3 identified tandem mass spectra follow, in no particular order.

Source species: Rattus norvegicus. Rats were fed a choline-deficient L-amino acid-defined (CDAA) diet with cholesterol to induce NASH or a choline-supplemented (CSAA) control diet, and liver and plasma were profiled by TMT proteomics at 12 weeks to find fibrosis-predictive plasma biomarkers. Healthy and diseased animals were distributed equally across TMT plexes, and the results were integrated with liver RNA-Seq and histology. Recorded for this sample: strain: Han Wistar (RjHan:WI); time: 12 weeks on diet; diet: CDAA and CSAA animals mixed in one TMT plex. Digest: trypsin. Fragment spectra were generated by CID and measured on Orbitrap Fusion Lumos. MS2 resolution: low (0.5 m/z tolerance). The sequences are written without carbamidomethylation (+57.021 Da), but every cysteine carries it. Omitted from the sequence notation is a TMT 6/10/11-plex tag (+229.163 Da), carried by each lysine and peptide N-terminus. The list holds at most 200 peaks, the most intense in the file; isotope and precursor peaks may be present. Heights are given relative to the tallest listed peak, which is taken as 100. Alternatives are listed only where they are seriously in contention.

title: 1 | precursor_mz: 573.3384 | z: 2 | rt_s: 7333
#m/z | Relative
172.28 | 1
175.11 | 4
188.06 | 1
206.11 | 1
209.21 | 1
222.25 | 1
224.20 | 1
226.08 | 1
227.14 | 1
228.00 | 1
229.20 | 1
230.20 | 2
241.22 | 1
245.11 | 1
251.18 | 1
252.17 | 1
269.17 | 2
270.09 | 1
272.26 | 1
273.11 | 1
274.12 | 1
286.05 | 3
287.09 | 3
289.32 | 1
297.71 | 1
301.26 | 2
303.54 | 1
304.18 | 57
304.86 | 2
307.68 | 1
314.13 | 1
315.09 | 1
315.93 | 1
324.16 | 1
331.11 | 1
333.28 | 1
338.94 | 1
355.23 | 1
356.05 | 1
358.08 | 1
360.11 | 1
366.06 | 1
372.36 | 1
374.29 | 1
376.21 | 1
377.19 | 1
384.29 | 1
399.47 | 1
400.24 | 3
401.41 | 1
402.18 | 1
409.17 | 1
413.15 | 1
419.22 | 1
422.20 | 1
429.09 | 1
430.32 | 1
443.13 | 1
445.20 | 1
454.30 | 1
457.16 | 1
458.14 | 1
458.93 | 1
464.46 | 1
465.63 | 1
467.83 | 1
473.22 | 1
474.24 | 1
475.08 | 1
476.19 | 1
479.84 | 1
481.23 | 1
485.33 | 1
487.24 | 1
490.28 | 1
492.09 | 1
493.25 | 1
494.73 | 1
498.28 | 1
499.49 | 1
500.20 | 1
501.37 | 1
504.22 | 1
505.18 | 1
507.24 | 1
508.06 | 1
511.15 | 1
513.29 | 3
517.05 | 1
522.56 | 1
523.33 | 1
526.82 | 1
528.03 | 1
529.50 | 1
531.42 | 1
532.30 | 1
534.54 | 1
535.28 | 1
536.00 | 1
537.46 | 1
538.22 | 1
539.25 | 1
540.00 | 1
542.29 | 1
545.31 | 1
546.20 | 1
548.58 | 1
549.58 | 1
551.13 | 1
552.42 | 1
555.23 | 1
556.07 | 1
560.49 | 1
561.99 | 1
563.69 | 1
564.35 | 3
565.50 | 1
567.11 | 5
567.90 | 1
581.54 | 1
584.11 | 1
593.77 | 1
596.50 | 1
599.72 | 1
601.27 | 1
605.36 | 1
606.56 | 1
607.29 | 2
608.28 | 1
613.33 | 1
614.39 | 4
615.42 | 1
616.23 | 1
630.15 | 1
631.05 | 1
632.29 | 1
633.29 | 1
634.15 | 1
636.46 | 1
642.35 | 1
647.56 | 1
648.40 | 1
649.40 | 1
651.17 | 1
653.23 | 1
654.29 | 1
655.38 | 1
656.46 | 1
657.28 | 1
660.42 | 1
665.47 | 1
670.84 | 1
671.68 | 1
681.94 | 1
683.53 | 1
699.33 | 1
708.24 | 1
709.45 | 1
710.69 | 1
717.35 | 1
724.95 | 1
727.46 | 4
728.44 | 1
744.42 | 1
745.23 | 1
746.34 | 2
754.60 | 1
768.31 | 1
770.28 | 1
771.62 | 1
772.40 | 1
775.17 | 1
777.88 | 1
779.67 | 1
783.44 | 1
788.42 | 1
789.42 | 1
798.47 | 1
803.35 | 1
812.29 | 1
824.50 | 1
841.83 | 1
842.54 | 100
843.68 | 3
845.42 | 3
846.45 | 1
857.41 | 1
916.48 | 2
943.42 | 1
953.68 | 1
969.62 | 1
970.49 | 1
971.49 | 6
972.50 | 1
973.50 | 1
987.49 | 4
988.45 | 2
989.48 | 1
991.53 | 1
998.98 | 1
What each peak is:
| m/z | ion |
|---|---|
| 175.11 | y(1) |
| 304.18 | y(2) |
| 746.34 | y(6) |
| 845.42 | y(7) |
| 400.24 | b(2) |
| 513.29 | b(3) |
| 614.39 | b(4) |
| 727.46 | b(5) |
| 842.54 | b(6) |
| 971.49 | b(7) |
| 286.05 | y(2)-H2O |
| 287.09 | y(2)-NH3 |
| 564.35 | parent-H2O 2+ |
| 401.41 | b(2) 13C |
| 615.42 | b(4) 13C |
| 728.44 | b(5) 13C |
| 843.68 | b(6) 13C |
| 846.45 | y(7) 13C |
| 972.50 | b(7) 13C |
Likeliest peptide: AVLTLDER
Posterior probability: 99%
Modifications: only the fixed ones
Formula: C47[13C]4H89N12[15N]O16
Mass error: -2.8 ppm
Protein: Alpha-1-antiproteinase (Serpina1, P17475)
Stretches of unproven order: none

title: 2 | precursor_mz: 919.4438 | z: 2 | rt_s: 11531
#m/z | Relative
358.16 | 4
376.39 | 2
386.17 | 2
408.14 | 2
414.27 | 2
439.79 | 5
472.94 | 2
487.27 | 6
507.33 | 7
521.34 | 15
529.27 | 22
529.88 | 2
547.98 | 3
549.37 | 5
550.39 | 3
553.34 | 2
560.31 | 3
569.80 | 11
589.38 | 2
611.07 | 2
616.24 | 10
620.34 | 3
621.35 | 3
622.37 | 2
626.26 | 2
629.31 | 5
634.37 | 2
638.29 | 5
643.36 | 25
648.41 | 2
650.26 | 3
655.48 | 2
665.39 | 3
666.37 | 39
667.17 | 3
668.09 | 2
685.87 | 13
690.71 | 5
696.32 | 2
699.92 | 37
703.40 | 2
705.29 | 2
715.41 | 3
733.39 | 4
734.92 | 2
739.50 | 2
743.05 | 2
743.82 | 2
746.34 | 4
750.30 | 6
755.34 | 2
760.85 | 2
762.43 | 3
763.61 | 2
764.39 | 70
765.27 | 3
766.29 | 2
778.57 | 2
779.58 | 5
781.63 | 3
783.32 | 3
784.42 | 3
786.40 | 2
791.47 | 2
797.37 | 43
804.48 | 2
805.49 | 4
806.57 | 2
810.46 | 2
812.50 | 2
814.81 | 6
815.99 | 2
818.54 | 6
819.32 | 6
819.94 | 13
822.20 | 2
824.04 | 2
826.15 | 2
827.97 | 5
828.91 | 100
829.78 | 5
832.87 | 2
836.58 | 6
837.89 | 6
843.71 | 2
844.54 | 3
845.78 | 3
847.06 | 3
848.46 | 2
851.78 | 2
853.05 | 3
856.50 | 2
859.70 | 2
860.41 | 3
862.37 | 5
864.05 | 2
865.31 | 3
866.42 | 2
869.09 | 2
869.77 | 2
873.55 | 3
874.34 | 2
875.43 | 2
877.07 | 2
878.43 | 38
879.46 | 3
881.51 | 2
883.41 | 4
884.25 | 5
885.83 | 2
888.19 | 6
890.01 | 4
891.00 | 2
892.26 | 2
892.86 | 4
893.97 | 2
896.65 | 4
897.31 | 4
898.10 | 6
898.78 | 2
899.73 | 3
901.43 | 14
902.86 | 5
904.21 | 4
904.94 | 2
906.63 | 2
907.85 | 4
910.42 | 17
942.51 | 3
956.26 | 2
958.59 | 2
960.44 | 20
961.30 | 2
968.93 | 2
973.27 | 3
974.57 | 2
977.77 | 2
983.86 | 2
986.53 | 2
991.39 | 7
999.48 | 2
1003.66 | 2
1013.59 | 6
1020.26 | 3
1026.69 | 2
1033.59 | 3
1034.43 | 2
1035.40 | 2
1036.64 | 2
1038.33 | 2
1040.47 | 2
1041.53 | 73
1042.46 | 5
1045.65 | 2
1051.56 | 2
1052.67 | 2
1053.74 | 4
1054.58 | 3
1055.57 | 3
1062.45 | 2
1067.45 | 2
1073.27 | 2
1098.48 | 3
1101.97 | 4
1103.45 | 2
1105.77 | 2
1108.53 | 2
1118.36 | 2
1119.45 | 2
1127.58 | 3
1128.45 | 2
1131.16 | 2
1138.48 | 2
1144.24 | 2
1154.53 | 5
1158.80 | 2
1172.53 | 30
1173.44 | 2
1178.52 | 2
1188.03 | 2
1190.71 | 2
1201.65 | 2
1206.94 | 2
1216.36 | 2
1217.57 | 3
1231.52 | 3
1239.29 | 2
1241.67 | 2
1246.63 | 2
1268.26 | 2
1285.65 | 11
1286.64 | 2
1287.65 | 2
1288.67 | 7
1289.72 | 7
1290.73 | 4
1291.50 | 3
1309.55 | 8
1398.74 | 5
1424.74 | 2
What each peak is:
| m/z | ion |
|---|---|
| 797.37 | y(6) |
| 960.44 | y(7) |
| 1172.53 | y(9) |
| 1309.55 | y(10) |
| 414.27 | b(2) |
| 529.27 | b(3) |
| 666.37 | b(4) |
| 878.43 | b(6) |
| 1041.53 | b(7) |
| 521.34 | b(7) 2+ |
| 1138.48 | b(8) |
| 569.80 | b(8) 2+ |
| 1285.65 | b(9) |
| 643.36 | b(9) 2+ |
| 1398.74 | b(10) |
| 699.92 | b(10) 2+ |
| 764.39 | b(11) 2+ |
| 828.91 | b(12) 2+ |
| 1154.53 | y(9)-H2O |
| 648.41 | b(4)-H2O |
| 860.41 | b(6)-H2O |
| 819.94 | b(12)-H2O 2+ |
| 910.42 | parent-H2O 2+ |
| 879.46 | b(6) 13C |
| 961.30 | y(7) 13C |
| 1042.46 | b(7) 13C |
| 1173.44 | y(9) 13C |
| 1286.64 | b(9) 13C |
Likeliest peptide: ALDHPDYPFLEEY
Posterior probability: 99%
Modifications: only the fixed ones
Formula: C84[13C]4H121N16[15N]O26
Mass error: -2.3 ppm
Stretches of unproven order: A1-L2, P5-D6

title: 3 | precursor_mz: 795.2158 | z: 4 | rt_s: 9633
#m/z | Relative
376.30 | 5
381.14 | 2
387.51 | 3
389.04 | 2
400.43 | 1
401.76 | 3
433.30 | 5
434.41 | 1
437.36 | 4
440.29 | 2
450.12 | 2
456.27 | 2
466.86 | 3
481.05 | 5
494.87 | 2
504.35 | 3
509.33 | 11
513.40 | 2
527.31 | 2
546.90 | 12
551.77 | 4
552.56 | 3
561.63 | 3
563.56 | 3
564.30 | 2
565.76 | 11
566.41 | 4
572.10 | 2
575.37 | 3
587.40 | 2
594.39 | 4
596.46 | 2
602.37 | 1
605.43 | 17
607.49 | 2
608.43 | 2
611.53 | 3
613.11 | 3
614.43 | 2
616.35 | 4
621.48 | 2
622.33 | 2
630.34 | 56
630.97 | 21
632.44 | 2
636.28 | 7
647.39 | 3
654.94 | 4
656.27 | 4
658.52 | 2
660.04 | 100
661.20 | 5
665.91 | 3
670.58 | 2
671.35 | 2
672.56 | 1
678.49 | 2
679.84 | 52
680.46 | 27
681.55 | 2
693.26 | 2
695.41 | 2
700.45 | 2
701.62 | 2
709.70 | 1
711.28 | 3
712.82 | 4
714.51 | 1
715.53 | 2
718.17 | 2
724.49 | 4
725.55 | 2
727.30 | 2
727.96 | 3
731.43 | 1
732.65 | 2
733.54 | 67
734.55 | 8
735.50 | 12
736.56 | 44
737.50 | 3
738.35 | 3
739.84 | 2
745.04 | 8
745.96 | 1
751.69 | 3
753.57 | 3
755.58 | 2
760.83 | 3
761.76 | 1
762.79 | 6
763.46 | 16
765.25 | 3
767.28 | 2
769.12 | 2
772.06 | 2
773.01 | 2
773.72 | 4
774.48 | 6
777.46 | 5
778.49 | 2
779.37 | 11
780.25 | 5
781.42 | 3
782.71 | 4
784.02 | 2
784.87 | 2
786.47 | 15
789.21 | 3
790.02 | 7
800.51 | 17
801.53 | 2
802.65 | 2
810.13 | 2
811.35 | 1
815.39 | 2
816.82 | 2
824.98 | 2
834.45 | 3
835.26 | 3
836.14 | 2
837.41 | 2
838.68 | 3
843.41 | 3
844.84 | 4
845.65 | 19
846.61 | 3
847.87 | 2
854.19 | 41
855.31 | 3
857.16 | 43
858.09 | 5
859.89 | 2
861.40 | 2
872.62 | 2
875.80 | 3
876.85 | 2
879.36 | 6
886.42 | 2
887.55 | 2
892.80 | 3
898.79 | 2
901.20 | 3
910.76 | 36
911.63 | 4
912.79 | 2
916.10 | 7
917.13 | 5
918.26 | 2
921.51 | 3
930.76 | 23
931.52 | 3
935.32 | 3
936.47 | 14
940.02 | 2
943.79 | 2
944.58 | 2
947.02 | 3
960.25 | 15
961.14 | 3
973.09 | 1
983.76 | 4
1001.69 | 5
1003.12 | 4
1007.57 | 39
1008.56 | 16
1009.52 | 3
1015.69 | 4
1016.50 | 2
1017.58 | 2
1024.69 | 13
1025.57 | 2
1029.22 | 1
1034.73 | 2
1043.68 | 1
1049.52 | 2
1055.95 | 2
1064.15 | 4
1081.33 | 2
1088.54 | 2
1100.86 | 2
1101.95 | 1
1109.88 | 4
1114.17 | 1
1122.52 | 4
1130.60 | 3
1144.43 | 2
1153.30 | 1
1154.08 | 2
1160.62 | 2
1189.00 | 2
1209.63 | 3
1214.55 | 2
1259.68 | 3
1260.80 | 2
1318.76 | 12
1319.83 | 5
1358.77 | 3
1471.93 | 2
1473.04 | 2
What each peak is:
| m/z | ion |
|---|---|
| 376.30 | y(1) |
| 433.30 | y(2) |
| 564.30 | y(3) |
| 735.50 | y(5) |
| 546.90 | y(6) 2+ |
| 1318.76 | y(8) |
| 660.04 | y(8) 2+ |
| 733.54 | y(9) 2+ |
| 854.19 | y(11) 2+ |
| 910.76 | y(12) 2+ |
| 960.25 | y(13) 2+ |
| 1024.69 | y(14) 2+ |
| 802.65 | b(3) |
| 509.33 | b(6) 2+ |
| 1130.60 | b(7) |
| 565.76 | b(7) 2+ |
| 1259.68 | b(8) |
| 630.34 | b(8) 2+ |
| 1358.77 | b(9) |
| 679.84 | b(9) 2+ |
| 1471.93 | b(10) |
| 736.56 | b(10) 2+ |
| 800.51 | b(11) 2+ |
| 857.16 | b(12) 2+ |
| 930.76 | b(13) 2+ |
| 434.41 | y(2) 13C |
| 1260.80 | b(8) 13C |
| 1319.83 | y(8) 13C |
| 1473.04 | b(10) 13C |
Likeliest peptide: KSQASGIEVIQLFPEKGNMGK
Posterior probability: 99%
Modifications: only the fixed ones
Formula: C131[13C]16H245N31[15N]4O39S
Mass error: -1.9 ppm
Protein: Apoptosis-inducing factor 1, mitochondrial (Aifm1, Q9JM53)
Stretches of unproven order: K1-Q3, A4-G6, P14-E15, G17-N18